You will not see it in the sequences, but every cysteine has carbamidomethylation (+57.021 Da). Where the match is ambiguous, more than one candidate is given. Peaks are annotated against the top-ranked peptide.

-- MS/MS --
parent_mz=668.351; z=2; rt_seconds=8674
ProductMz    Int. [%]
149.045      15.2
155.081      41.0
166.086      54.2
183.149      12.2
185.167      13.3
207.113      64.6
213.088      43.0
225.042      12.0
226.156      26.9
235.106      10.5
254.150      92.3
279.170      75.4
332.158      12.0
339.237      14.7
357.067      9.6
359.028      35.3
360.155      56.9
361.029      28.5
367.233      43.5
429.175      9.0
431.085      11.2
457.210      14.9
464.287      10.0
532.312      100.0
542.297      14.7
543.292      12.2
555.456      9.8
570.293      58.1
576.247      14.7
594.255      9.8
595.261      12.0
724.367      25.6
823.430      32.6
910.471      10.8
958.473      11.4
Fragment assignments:
166.086,y1 +F
279.170,y2 +L
532.312,y5 +PGV
235.106,b2 +SF
332.158,b3 +P
594.255,b5 +DF
958.473,b9
429.175,b4-H2O
576.247,b5-H2O
207.113,a2
254.150,int. PGV
360.155,int. FPD
367.233,int. IPGV
457.210,int. PDFP
464.287,int. PIPGV
570.293,int. PDFPI
Sequence: SFPDFPIPGVLF
ID confidence: 99%
Could also be: -
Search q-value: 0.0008

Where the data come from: The biological source of the sample is Cricetulus griseus. Experimental condition: strain: CHO-K1 (monoclonal antibody producing); material: cells; medium: SFM-II; treatment: temperature shift to 31 °C. Peptides were produced with trypsin as the protease. Spectra from Orbitrap Eclipse, fragmentation method HCD.